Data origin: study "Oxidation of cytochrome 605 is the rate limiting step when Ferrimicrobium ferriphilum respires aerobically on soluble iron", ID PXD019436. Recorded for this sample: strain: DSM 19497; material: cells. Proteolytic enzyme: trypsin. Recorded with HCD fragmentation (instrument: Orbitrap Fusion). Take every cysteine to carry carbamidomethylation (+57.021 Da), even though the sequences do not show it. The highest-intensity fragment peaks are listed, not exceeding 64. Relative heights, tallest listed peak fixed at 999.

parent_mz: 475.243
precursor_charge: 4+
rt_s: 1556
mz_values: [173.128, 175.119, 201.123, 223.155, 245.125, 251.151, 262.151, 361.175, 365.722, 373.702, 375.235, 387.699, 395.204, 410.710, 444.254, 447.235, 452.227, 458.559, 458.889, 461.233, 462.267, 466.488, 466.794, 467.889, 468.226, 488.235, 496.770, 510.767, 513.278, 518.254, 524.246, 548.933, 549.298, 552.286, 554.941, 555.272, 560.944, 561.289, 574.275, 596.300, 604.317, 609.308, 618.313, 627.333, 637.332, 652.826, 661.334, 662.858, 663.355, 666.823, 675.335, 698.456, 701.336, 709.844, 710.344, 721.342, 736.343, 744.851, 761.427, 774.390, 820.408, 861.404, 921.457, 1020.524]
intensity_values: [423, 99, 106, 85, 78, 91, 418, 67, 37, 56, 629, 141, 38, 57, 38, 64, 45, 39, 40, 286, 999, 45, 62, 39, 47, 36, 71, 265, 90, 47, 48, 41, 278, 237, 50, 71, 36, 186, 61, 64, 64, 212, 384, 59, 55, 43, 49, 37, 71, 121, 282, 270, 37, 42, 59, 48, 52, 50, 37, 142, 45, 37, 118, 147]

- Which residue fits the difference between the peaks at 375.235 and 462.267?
  Difference 87.032, in line with serine (S) (residue mass 87.032).

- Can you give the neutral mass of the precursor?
  M = (m/z − 1.00728) × 4 = 1896.943 Da.

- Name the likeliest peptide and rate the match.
  SLGHELHFVTNNSSLSR
Confidence in the match: near certain

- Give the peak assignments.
    175.119 y1
  262.151 y2
  375.235 y3
  462.267 y4
  549.298 y5
  604.317 y16^3+
  201.123 b2
  395.204 b4
  524.246 b5
  637.332 b6
  774.390 b7
  387.699 b7^2+
  921.457 b8
  461.233 b8^2+
  1020.524 b9
  510.767 b9^2+
  561.289 b10^2+
  618.313 b11^2+
  675.335 b12^2+
  245.125 y2-NH3
  444.254 y4-H2O
  861.404 y8-NH3
  452.227 b8-H2O^2+
  552.286 b10-H2O^2+
  609.308 b11-H2O^2+
  666.823 b12-NH3^2+
  709.844 b13-H2O^2+
  710.344 b13-NH3^2+
  173.128 a2
  223.155 LH-CO internal
  251.151 LH internal

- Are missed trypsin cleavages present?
  No.

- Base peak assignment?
  m/z 462.267 corresponds to y4, i.e. the last 4 residues (SLSR), charge 1+.

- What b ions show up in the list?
  b2, b4, b5, b6, b7, b8, b9, b10, b11 and b12.